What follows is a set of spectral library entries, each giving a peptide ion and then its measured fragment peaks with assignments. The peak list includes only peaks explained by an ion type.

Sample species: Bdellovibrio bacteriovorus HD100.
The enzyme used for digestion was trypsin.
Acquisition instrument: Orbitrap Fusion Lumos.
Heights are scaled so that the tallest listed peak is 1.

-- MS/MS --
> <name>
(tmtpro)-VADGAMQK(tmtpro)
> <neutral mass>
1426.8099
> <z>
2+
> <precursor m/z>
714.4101
mz | Rel. Int. | Annotation
--- | --- | ---
305.215 | 0.475 | cleaved tag
376.288 | 0.329 | a1
404.283 | 0.965 | b1
451.319 | 0.916 | y1
475.322 | 0.281 | b2
579.379 | 0.475 | y2
590.346 | 0.877 | b3
647.367 | 0.219 | b4
690.411 | 0.186 | a5
710.421 | 0.418 | y3
718.409 | 0.529 | b5
838.476 | 1.000 | y5
849.446 | 0.459 | b6
953.503 | 0.311 | y6
977.510 | 0.459 | b7
1024.546 | 0.680 | y7
P(correct): 0.99

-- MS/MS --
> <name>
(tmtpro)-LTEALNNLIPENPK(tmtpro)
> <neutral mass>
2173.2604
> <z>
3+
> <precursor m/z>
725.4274
mz | Rel. Int. | Annotation
--- | --- | ---
200.139 | 0.055 | internal LN-CO
227.102 | 0.181 | internal PE
228.134 | 0.115 | internal LN
229.092 | 0.147 | internal NN
274.690 | 0.090 | y2²⁺
305.214 | 0.114 | cleaved tag
341.145 | 0.242 | internal PEN
342.177 | 0.105 | internal LNN
418.299 | 0.158 | b1
444.758 | 0.232 | y5²⁺
451.319 | 0.334 | y1
519.345 | 0.091 | b2
548.372 | 0.909 | y2
648.389 | 0.344 | b3
662.415 | 0.280 | y3
701.416 | 0.048 | b4-H2O
719.425 | 1.000 | b4
791.458 | 0.090 | y4
832.509 | 0.553 | b5
888.510 | 1.000 | y5
928.539 | 0.021 | b6-H2O
946.552 | 0.312 | b6
1001.596 | 0.055 | y6
1032.602 | 0.042 | a7
1043.563 | 0.065 | b7-NH3
1060.593 | 0.412 | b7
1145.685 | 0.038 | a8
1156.649 | 0.020 | b8-NH3
1173.677 | 0.206 | b8
1269.738 | 0.035 | b9-NH3
1286.763 | 0.062 | b9
1509.852 | 0.013 | y11-NH3
P(correct): 0.99

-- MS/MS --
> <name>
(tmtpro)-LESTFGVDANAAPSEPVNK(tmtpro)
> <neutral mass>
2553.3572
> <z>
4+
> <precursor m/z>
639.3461
mz | Rel. Int. | Annotation
--- | --- | ---
120.080 | 0.377 | Imm-F
205.096 | 0.047 | internal FG
272.124 | 0.075 | internal GVD
296.123 | 0.250 | internal PSE-H2O
305.214 | 0.169 | cleaved tag
314.134 | 0.183 | internal PSE
372.150 | 0.075 | internal DANA
381.246 | 0.322 | y4²⁺
418.297 | 0.217 | b1
419.191 | 0.077 | internal FGVD
451.319 | 0.571 | y1
547.338 | 0.174 | b2
565.361 | 1.000 | y2
664.431 | 0.172 | y3
717.411 | 0.860 | b4-H2O
735.418 | 0.504 | b4
761.482 | 0.462 | y4
882.487 | 0.191 | b5
939.507 | 0.500 | b6
977.565 | 0.060 | y6
1038.580 | 0.145 | b7
1074.610 | 0.183 | y7
1153.601 | 0.079 | b8
1873.901 | 0.041 | b16-NH3
P(correct): 0.99

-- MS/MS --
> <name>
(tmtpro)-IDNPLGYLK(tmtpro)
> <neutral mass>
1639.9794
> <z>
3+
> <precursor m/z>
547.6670
mz | Rel. Int. | Annotation
--- | --- | ---
136.075 | 0.113 | Imm-Y
230.076 | 0.011 | internal DN
268.165 | 0.020 | internal PLG
305.214 | 0.039 | cleaved tag
390.301 | 0.013 | a1
418.298 | 0.066 | b1
451.319 | 0.310 | y1
533.325 | 0.138 | b2
564.403 | 0.181 | y2
619.372 | 0.043 | a3
629.358 | 0.014 | b3-H2O
630.341 | 0.019 | b3-NH3
647.367 | 1.000 | b3
727.466 | 0.060 | y3
744.418 | 0.020 | b4
784.487 | 0.224 | y4
829.507 | 0.012 | a5
857.503 | 0.024 | b5
914.525 | 0.103 | b6
P(correct): 0.99

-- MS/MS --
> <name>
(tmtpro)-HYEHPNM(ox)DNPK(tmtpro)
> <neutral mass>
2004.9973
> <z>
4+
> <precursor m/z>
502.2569
mz | Rel. Int. | Annotation
--- | --- | ---
110.071 | 0.221 | Imm-H
212.103 | 0.128 | internal PN
221.641 | 0.072 | b1²⁺
274.690 | 0.566 | y2²⁺
305.215 | 0.162 | cleaved tag
361.517 | 0.211 | b6³⁺
367.694 | 0.144 | b3²⁺
410.527 | 0.088 | b7³⁺
414.280 | 0.137 | a1
436.224 | 0.613 | b4²⁺
442.275 | 0.445 | b1
451.321 | 1.000 | y1
474.166 | 0.085 | internal PNM(ox)D
541.770 | 0.394 | b6²⁺
548.374 | 0.992 | y2
588.208 | 0.105 | internal PNM(ox)DN
605.339 | 0.112 | b2
672.804 | 0.203 | b8²⁺
706.382 | 0.087 | a3
729.821 | 0.134 | b9²⁺
734.380 | 0.599 | b3
843.446 | 0.145 | a4
871.437 | 0.352 | b4
P(correct): 0.99

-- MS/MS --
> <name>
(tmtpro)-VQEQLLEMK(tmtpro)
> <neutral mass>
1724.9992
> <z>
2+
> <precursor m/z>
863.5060
mz | Rel. Int. | Annotation
--- | --- | ---
305.214 | 0.384 | cleaved tag
376.289 | 0.379 | a1
386.167 | 0.053 | internal QEQ
404.283 | 1.000 | b1
451.320 | 0.705 | y1
499.251 | 0.072 | internal QEQL
504.346 | 0.074 | a2
532.341 | 0.388 | b2
582.361 | 0.612 | y2
633.387 | 0.107 | a3
661.384 | 0.526 | b3
693.391 | 0.101 | y3-H2O
711.402 | 0.680 | y3
761.447 | 0.118 | a4
789.443 | 0.785 | b4
824.487 | 0.574 | y4
854.497 | 0.169 | precursor-H2O²⁺
874.530 | 0.130 | a5
902.527 | 0.838 | b5
937.573 | 0.340 | y5
1015.610 | 0.637 | b6
1048.598 | 0.078 | y6-NH3
1065.632 | 0.233 | y6
1144.653 | 0.693 | b7
1194.666 | 0.157 | y7
1275.697 | 0.242 | b8
1304.714 | 0.046 | y8-H2O
1305.709 | 0.138 | y8-NH3
1322.731 | 0.362 | y8
P(correct): 0.99